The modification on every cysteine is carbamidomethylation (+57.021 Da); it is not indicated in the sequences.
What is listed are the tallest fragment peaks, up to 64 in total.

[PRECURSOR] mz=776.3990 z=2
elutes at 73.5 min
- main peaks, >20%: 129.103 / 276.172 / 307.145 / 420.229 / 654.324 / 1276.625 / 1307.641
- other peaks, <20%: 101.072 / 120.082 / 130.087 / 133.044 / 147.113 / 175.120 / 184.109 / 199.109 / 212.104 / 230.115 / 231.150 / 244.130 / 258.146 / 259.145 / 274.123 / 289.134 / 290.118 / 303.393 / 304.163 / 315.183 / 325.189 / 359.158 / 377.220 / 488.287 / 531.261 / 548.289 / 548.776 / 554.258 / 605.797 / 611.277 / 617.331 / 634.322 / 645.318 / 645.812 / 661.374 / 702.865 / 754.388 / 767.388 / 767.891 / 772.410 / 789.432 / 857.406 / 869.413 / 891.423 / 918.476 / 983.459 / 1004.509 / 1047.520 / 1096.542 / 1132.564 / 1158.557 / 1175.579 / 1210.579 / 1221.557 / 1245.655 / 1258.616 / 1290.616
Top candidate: FKTQEEQLQLCK [0.99]
PTMs: only the fixed ones | Monoisotopic mass: 1550.7763 Da | Mass error: +4.6 ppm | Matched intensity: 65% | Backbone bonds with an ion: 11 of 11 | Protein match: Malic enzyme (Men-b, E1JIZ4) | Precursor neutral mass: 1550.783 Da
Fragment matches:
y1-H2O 129.10
y10 1276.63
b2 276.17
y2 307.15
y3 420.23
int. TQ-H2O 212.10
y8 1047.52
y7 918.48
y9 1175.58
y4 548.29
imm. F 120.08
y5 661.37
y1 147.11
y10-H2O 1258.62
b3 377.22
y11++ 702.87
b10 1245.66
y9-NH3 1158.56
b9 1132.56
int. TQ 230.12
b8 1004.51
precursor-NH3++ 767.89
y6 789.43
y4-NH3 531.26
y1-NH3 130.09
b2-NH3 259.15
b7 891.42
int. LC 274.12
y2-H2O 289.13
imm. C(cam) 133.04
precursor-H2O++ 767.39
imm. Q 101.07
int. TQE 359.16
y6-NH3 772.41
y2-NH3 290.12
b5 634.32

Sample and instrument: The sample comes from Drosophila melanogaster. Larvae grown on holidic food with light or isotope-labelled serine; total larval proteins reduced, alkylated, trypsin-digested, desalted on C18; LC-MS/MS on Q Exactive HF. Peptides were generated by digestion with trypsin. Precursors were fragmented using HCD.